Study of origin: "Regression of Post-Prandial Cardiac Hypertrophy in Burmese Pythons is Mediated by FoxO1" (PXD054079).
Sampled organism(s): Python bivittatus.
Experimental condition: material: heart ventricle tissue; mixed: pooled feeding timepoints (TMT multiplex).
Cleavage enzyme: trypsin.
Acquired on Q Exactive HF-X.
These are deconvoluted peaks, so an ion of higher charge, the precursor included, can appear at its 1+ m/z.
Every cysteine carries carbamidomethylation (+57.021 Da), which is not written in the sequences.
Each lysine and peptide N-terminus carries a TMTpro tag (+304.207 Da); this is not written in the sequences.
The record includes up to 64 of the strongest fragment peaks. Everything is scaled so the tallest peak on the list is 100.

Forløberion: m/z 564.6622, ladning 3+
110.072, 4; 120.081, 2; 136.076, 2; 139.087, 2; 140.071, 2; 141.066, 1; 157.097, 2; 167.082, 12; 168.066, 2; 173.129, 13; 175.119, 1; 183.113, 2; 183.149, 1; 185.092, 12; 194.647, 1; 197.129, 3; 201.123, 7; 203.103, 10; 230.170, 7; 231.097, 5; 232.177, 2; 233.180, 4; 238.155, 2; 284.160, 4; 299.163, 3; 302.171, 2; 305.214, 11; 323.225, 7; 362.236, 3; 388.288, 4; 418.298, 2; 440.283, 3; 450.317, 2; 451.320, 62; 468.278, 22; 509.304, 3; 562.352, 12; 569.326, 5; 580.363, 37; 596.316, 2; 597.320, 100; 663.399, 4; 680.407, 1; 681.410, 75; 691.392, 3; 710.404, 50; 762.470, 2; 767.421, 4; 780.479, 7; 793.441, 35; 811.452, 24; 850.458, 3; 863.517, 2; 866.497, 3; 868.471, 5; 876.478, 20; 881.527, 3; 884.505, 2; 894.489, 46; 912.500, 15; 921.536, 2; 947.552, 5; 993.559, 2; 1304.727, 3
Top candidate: YEITTVTEK, very high
Mods: only the fixed ones
Elemental formula: C64[13C]14H128N12[15N]4O24
Monoisotopic mass: 1690.9638 Da
Mass error: +0.5 ppm
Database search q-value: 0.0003
Identified fragments: 451.32 y1 | 580.36 y2 | 681.41 y3 | 780.48 y4 | 881.53 y5 | 468.28 b1 | 597.32 b2 | 710.40 b3 | 811.45 b4 | 912.50 b5 | 562.35 y2-H2O | 663.40 y3-H2O | 762.47 y4-H2O | 863.52 y5-H2O | 793.44 b4-H2O | 894.49 b5-H2O | 993.56 b6-H2O | 440.28 a1 | 569.33 a2 | 884.51 a5 | 173.13 int TV-CO | 183.11 int TV-H2O | 185.09 int TT-H2O | 201.12 int TV | 203.10 int TT | 231.10 int TE | 284.16 int TTV-H2O | 302.17 int TTV | 136.08 immonium Y | 305.21 tag ion